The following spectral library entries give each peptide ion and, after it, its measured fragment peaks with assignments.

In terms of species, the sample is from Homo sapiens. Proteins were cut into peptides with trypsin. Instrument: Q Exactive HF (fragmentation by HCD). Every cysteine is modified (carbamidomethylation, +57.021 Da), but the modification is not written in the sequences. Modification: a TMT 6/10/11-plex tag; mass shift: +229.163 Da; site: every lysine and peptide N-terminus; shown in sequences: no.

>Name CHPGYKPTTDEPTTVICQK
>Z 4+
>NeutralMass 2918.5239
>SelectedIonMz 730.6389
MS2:
#1 101.071 <4%> [imm. Q]
#2 120.081 <4%>
#3 133.043 <15%> [imm. C(cam)]
#4 173.129 <6%> [TV-CO internal]
#5 178.065 <5%>
#6 201.123 <5%> [TV internal]
#7 230.170 <9%> [tag ion]
#8 243.666 <5%>
#9 244.157 <5%> [y2-NH3(2+)]
#10 248.179 <6%>
#11 264.134 <9%> [b2(2+)]
#12 274.121 <9%> [IC internal]
#13 282.144 <7%>
#14 289.096 <6%> [CQ internal]
#15 304.326 <6%>
#16 323.681 <6%>
#17 324.172 <7%> [y3-NH3(2+)]
#18 332.686 <46%> [y3(2+)]
#19 376.275 <63%> [y1]
#20 389.228 <21%> [y4(2+)]
#21 390.200 <5%> [b1]
#22 486.324 <5%> [y2-H2O]
#23 487.308 <12%> [y2-NH3]
#24 504.334 <70%> [y2]
#25 527.260 <23%> [b2]
#26 539.283 <5%> [b10(3+)]
#27 582.297 <7%> [b11(3+)]
#28 601.332 <12%> [b6(2+)]
#29 614.647 <5%> [b12(3+)]
#30 642.327 <10%>
#31 647.338 <5%> [y3-NH3]
#32 648.330 <4%> [b13(3+)]
#33 648.665 <6%> [b13(3+) M+1]
#34 661.333 <4%>
#35 664.366 <100%> [y3]
#36 667.678 <5%>
#37 670.005 <22%>
#38 676.009 <17%>
#39 676.344 <24%>
#40 682.012 <4%> [b14(3+)]
#41 722.347 <6%>
#42 777.450 <41%> [y4]
#43 808.419 <25%> [b10(2+)]
#44 859.443 <5%>
#45 872.941 <44%> [b11(2+)]
#46 876.516 <6%> [y5]
#47 962.983 <8%> [b13-H2O(2+)]
#48 971.992 <9%> [b13(2+)]
#49 991.499 <6%>
#50 1000.505 <6%>
#51 1001.006 <9%>
#52 1004.507 <9%>
#53 1008.513 <4%>
#54 1013.509 <43%> [b14-H2O(2+)]
#55 1022.516 <14%> [b14(2+)]
#56 1023.015 <21%> [b14(2+) M+1]
#57 1050.534 <4%>
#58 1058.050 <7%>
#59 1063.043 <14%> [b15-H2O(2+)]
#60 1072.049 <13%> [b15(2+)]
#61 1072.551 <20%> [b15(2+) M+1]
#62 1128.584 <4%> [b16(2+)]
#63 1129.094 <7%> [b16(2+) M+1]
#64 1201.652 <4%> [b6]
How sure: 99%